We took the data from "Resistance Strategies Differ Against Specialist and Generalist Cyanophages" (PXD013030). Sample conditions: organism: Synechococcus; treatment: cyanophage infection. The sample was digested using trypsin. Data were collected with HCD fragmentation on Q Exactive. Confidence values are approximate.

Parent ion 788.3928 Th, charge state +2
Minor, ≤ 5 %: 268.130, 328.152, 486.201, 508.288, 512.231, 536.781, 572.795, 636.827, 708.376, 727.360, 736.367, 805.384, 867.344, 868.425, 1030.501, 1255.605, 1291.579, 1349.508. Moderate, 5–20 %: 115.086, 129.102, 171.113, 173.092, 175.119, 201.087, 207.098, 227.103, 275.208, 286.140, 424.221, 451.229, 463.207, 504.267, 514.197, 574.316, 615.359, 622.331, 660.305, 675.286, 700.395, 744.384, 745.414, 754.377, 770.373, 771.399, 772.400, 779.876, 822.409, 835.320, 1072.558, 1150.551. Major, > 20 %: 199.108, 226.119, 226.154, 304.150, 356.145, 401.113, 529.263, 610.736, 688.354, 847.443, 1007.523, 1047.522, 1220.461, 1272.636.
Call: AEPKPNANPQPQPTS, high
Mods: none | Molecular formula: C67H106N20O24 | Error: +1.4 ppm | Explained intensity: 56% | Order taken from the database: A1-E2, P3-K4, P5-A7, P9-Q10, T14-S15
Labelled peaks: 171.113 [internal PT-CO], 173.092 [a(2)+], 199.108 [internal PT], 201.087 [b(2)+], 207.098 [y(2)+], 226.119 [internal PQ], 226.154 [internal PK], 227.103 [internal EP], 286.140 [y(3)-H2O+], 304.150 [y(3)+], 424.221 [internal PQPT], 451.229 [b(9)-H2O++], 508.288 [internal PKPNA], 512.231 [y(5)-NH3+], 529.263 [y(5)+], 572.795 [b(11)++], 622.331 [internal PKPNAN], 636.827 [b(12)++], 688.354 [y(13)++], 708.376 [b(7)+], 727.360 [b(14)-NH3++], 736.367 [y(7)-H2O+], 754.377 [y(7)+], 779.876 [prec-NH3++], 805.384 [b(8)-NH3+], 822.409 [b(8)+], 868.425 [y(8)+], 1030.501 [b(10)-NH3+], 1047.522 [b(10)+], 1150.551 [y(11)+], 1255.605 [b(12)-NH3+], 1272.636 [b(12)+]